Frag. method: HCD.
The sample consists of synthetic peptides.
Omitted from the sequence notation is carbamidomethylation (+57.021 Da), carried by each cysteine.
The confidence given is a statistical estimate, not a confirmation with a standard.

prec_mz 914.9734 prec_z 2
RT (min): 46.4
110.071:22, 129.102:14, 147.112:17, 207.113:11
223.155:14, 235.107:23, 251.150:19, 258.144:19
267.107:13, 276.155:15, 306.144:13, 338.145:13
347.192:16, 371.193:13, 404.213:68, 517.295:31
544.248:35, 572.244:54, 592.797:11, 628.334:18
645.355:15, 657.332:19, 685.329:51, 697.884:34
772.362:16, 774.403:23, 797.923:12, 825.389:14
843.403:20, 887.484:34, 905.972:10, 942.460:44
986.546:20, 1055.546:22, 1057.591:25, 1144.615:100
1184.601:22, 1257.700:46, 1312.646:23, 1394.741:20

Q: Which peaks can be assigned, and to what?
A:
m/z 147.112: y1
m/z 276.155: y2
m/z 347.192: y3
m/z 404.213: y4
m/z 517.295: y5
m/z 645.355: y6
m/z 774.403: y7
m/z 887.484: y8
m/z 986.546: y9
m/z 1057.591: y10
m/z 1144.615: y11
m/z 1257.700: y12
m/z 1394.741: y13
m/z 697.884: y13++
m/z 797.923: y15++
m/z 235.107: b2
m/z 306.144: b3
m/z 572.244: b5
m/z 685.329: b6
m/z 772.362: b7
m/z 843.403: b8
m/z 942.460: b9
m/z 1055.546: b10
m/z 1184.601: b11
m/z 592.797: b11++
m/z 1312.646: b12
m/z 129.102: y1-H2O
m/z 258.144: y2-H2O
m/z 628.334: y6-NH3
m/z 825.389: b8-H2O
m/z 207.113: a2
m/z 544.248: a5
m/z 657.332: a6
m/z 905.972: precursor-H2O++
m/z 223.155: int(HL-CO)
m/z 251.150: int(HL)
m/z 267.107: int(EH)
m/z 338.145: int(AEH)
m/z 371.193: int(LEQ)
m/z 110.071: H immonium

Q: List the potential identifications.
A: YAAEHLSAVLEQIGAEK
P(correct): 99%